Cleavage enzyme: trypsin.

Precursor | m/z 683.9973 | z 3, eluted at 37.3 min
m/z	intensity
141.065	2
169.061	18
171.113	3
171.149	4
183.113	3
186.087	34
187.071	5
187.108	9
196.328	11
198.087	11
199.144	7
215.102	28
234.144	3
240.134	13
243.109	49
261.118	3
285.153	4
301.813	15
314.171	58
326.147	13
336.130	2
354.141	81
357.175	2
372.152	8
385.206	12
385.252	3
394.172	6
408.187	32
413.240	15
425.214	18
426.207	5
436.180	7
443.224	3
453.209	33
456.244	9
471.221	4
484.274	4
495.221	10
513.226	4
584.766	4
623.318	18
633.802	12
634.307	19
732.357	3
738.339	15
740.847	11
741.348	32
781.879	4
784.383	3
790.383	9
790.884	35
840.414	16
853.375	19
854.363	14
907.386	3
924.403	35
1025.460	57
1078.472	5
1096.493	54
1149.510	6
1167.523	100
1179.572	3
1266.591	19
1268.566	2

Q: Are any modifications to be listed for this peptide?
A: Yes. Present: carbamidomethylation on C18.

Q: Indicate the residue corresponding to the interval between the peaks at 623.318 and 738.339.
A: A residue mass of 115.027, that of aspartate (D), matches the observed gap of 115.021.

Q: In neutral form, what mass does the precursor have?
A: That works out to 2048.970 Da: (m/z − 1.00728) × 3.

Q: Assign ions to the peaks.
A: {"169.061": "b2-H2O", "171.113": "int. VA", "171.149": "int. VV-CO", "186.087": "int. GQ", "187.071": "b2", "187.108": "int. VD-CO", "199.144": "int. VV", "215.102": "int. VD", "234.144": "y2", "243.109": "int. GGQ", "285.153": "int. GQV", "314.171": "int. VVD", "354.141": "b4-H2O", "372.152": "b4", "385.206": "int. DVVA", "394.172": "y3", "413.240": "int. VVDV", "443.224": "a5", "453.209": "b5-H2O", "471.221": "b5", "495.221": "y4", "513.226": "y9++", "623.318": "y5", "633.802": "y12++", "738.339": "y6", "740.847": "y14++", "781.879": "y15-NH3++", "784.383": "b8", "790.383": "y15++", "853.375": "y7", "907.386": "y8-NH3", "924.403": "y8", "1025.460": "y9", "1078.472": "y10-H2O", "1096.493": "y10", "1149.510": "y11-H2O", "1167.523": "y11", "1266.591": "y12"}

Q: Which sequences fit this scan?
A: EGGQVVDVVAATADDKTC[Carbamidomethyl]SK
ID confidence: 0.99